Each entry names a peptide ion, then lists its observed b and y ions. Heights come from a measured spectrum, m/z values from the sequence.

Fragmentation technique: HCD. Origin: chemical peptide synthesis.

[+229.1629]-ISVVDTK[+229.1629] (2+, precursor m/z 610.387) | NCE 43
343.25(60) (b(1))
376.28(38) (y(1))
430.29(82) (b(2))
477.32(100) (y(2))
529.35(39) (b(3))
592.35(28) (y(3))
628.42(17) (b(4))
691.42(19) (y(4))
743.45(36) (b(5))
790.49(6) (y(5))
844.50(3) (b(6))
877.52(15) (y(6))

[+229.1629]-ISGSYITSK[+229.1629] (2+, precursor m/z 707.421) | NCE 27
343.25(100) (b(1))
376.28(21) (y(1))
430.29(26) (b(2))
463.31(29) (y(2))
487.31(10) (b(3))
564.36(53) (y(3))
574.34(18) (b(4))
677.44(27) (y(4))
737.40(30) (b(5))
840.50(12) (y(5))
850.49(38) (b(6))
951.53(16) (b(7))
1038.57(9) (b(8))
1071.59(75) (y(8))

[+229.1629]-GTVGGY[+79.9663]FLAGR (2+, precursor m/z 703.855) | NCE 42
175.12(100) (y(1))
232.14(72) (y(2))
287.19(47) (b(1))
303.18(48) (y(3))
388.24(70) (b(2))
416.26(17) (y(4))
487.31(48) (b(3))
544.33(26) (b(4))
563.33(14) (y(5))
601.35(79) (b(5))
806.36(4) (y(6))
844.38(78) (b(6))
863.38(8) (y(7))
920.40(36) (y(8))
991.45(45) (b(7))
1019.47(14) (y(9))
1104.53(13) (b(8))
1120.52(7) (y(10))
1175.57(3) (b(9))

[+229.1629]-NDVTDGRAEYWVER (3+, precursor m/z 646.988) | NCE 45
175.12(100) (y(1))
304.16(8) (y(2))
344.21(17) (b(1))
403.23(8) (y(3))
459.24(70) (b(2))
494.26(3) (b(7) 2+)
558.31(17) (b(3))
583.29(18) (y(9) 2+)
589.31(12) (y(4))
594.30(14) (b(9) 2+)
659.36(7) (b(4))
675.83(4) (b(10) 2+)
691.33(2) (y(11) 2+)
740.86(4) (y(12) 2+)
752.37(18) (y(5))
774.38(26) (b(5))
881.42(9) (y(6))
952.45(19) (y(7))

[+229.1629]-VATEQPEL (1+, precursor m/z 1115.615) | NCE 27
329.24(11) (b(1))
358.20(9) (y(3))
400.28(13) (b(2))
486.26(2) (y(4))
501.32(11) (b(3))
630.37(35) (b(4))
758.42(100) (b(5))
787.38(2) (y(7))
855.48(3) (b(6))
984.52(12) (b(7))

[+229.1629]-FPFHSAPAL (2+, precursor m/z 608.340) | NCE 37
132.10(8) (y(1))
203.14(15) (y(2))
300.19(76) (y(3))
371.23(11) (y(4))
377.24(51) (b(1))
379.71(50) (b(4) 2+)
423.23(57) (b(5) 2+)
458.75(19) (b(6) 2+)
474.29(11) (b(2))
507.27(8) (b(7) 2+)
621.36(100) (b(3))
758.42(21) (b(4))
845.45(26) (b(5))
916.49(14) (b(6))

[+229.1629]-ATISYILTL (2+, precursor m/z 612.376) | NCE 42
132.10(9) (y(1))
233.15(26) (y(2))
301.21(10) (b(1))
402.26(24) (b(2))
515.34(28) (b(3))
602.37(100) (b(4))
765.43(81) (b(5))
878.52(20) (b(6))
991.60(1) (b(7))

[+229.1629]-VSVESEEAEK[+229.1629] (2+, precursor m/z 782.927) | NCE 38
329.24(100) (b(1))
376.28(94) (y(1))
416.27(83) (b(2))
505.32(30) (y(2))
515.34(32) (b(3))
576.36(46) (y(3))
644.38(48) (b(4))
705.40(25) (y(4))
731.41(14) (b(5))
834.44(10) (y(5))
860.46(20) (b(6))
921.47(28) (y(6))
989.50(23) (b(7))
1050.52(16) (y(7))
1060.54(12) (b(8))
1149.58(6) (y(8))
1189.58(11) (b(9))
1236.62(26) (y(9))

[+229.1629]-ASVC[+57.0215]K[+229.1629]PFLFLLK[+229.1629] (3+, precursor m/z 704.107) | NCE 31
301.21(18) (b(1))
376.28(35) (y(1))
388.24(9) (b(2))
487.31(7) (b(3))
489.36(32) (y(2))
502.80(89) (b(5) 2+)
551.33(4) (b(6) 2+)
553.86(3) (y(7) 2+)
602.44(31) (y(3))
624.86(53) (b(7) 2+)
647.34(11) (b(4))
681.40(100) (b(8) 2+)
732.49(12) (y(8) 2+)
749.51(62) (y(4))
754.94(66) (b(9) 2+)
811.48(57) (b(10) 2+)
812.51(30) (y(9) 2+)
862.04(8) (y(10) 2+)
862.60(19) (y(5))
868.02(29) (b(11) 2+)
905.56(42) (y(11) 2+)
1004.60(4) (b(5))
1009.66(7) (y(6))
1106.72(41) (y(7))

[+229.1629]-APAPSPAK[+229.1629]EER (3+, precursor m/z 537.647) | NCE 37
175.12(38) (y(1))
301.21(62) (b(1))
304.16(37) (y(2))
398.26(3) (b(2))
469.30(39) (b(3))
479.78(9) (y(6) 2+)
571.82(42) (y(8) 2+)
607.34(10) (y(9) 2+)
653.38(16) (b(5))
654.39(36) (b(9) 2+)
655.87(100) (y(10) 2+)
718.91(25) (b(10) 2+)
958.55(7) (y(6))
1045.58(5) (y(7))
1142.64(13) (y(8))

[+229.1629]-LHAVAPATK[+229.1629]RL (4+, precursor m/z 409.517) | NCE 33
240.66(75) (b(2) 2+)
276.18(35) (b(3) 2+)
305.54(13) (y(6) 3+)
325.71(10) (b(4) 2+)
343.25(31) (b(1))
361.23(5) (b(5) 2+)
373.76(3) (y(4) 2+)
409.28(13) (y(5) 2+)
431.60(2) (y(10) 3+)
457.80(100) (y(6) 2+)
480.31(49) (b(2))
493.32(81) (y(7) 2+)
542.86(39) (y(8) 2+)
551.35(26) (b(3))
578.37(20) (y(9) 2+)
650.42(3) (b(4))
721.46(2) (b(5))
914.60(1) (y(6))